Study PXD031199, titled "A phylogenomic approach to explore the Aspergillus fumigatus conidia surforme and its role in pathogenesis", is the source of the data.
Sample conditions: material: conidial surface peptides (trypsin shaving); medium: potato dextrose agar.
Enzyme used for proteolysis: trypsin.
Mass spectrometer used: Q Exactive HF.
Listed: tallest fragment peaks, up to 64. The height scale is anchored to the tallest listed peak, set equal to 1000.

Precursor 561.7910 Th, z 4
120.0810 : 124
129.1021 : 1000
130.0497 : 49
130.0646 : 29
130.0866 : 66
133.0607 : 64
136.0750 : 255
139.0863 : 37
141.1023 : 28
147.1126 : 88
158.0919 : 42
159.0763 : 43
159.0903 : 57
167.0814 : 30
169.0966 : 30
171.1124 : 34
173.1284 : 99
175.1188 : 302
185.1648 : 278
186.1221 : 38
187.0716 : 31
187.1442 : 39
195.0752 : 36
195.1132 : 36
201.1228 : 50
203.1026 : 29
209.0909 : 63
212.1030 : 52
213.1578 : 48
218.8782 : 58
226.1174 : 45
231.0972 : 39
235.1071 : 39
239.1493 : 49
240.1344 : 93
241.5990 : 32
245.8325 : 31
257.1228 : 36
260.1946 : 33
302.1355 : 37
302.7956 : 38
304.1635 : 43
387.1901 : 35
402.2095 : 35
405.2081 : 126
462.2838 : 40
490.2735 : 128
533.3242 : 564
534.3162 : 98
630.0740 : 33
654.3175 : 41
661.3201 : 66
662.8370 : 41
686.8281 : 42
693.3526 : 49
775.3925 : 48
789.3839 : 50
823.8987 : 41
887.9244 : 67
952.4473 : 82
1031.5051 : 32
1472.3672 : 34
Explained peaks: 136.08: imm. Y, 158.09: y1-NH3, 175.12: y1, 185.16: a2, 213.16: b2, 304.16: y2, 405.21: y3, 654.32: y10-NH3++, 661.32: y5, 662.84: y10++, 789.38: y6, 887.92: y14++, 952.45: y15++, 1031.51: y8
Ranked matches:
1) LVKEEASYHRELQQQTER | 0.99
Molecular formula: C95H154N30O33 | Matched intensity: 28% | Backbone bonds with an ion: 10 of 17 | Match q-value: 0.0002 | Neutral mass: 2243.135 Da